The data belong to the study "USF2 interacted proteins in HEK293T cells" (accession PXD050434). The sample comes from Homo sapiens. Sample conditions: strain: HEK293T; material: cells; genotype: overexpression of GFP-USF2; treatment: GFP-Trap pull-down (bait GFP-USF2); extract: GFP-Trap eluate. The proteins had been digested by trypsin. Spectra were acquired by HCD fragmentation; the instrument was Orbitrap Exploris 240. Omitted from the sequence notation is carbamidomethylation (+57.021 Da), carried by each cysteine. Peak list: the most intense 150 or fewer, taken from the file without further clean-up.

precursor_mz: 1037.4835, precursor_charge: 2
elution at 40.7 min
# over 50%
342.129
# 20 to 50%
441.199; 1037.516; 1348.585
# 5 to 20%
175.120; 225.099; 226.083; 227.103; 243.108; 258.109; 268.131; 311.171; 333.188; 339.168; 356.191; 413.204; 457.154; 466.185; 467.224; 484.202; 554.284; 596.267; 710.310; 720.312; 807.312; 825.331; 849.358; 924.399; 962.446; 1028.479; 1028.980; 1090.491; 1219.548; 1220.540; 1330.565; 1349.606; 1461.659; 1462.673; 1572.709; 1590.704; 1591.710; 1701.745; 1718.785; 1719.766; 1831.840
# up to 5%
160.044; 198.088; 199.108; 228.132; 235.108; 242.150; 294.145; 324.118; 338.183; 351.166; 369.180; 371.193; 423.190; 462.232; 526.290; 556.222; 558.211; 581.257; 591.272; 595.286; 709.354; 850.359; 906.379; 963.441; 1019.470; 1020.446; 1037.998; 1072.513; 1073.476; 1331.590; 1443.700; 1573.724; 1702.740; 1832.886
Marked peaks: 175.120 is y1, 333.188 is y3, 462.232 is y4, 591.272 is y5, 720.312 is y6, 849.358 is y7, 962.446 is y8, 1090.491 is y9, 1219.548 is y10, 1348.585 is y11, 1461.659 is y12, 1590.704 is y13, 1718.785 is y14, 1831.840 is y15, 243.108 is b2, 356.191 is b3, 1073.476 is y9-NH3, 1330.565 is y11-H2O, 1572.709 is y13-H2O, 1701.745 is y14-NH3, 225.099 is b2-H2O, 226.083 is b2-NH3, 338.183 is b3-H2O, 339.168 is b3-NH3, 467.224 is b4-NH3, 595.286 is b5-H2O, 596.267 is b5-NH3, 709.354 is b6-NH3, 1028.479 is precursor-H2O^2+, 228.132 is internal NI, 242.150 is internal IQ, 258.109 is internal QE, 371.193 is internal IQE, 850.359 is y7 iso1, 963.441 is y8 iso1, 1028.980 is precursor-H2O^2+ iso1, 1462.673 is y12 iso1, 1573.724 is y13-H2O iso1, 1591.710 is y13 iso1, 1702.740 is y14-NH3 iso1
Top candidate: QNIQELEEQLEEEESAR
Match confidence: very strong
Elemental formula: C84H136N24O37 | Precursor error: +1.3 ppm | Share of listed intensity explained: 47% | Peptide ends: one end was not made by the enzyme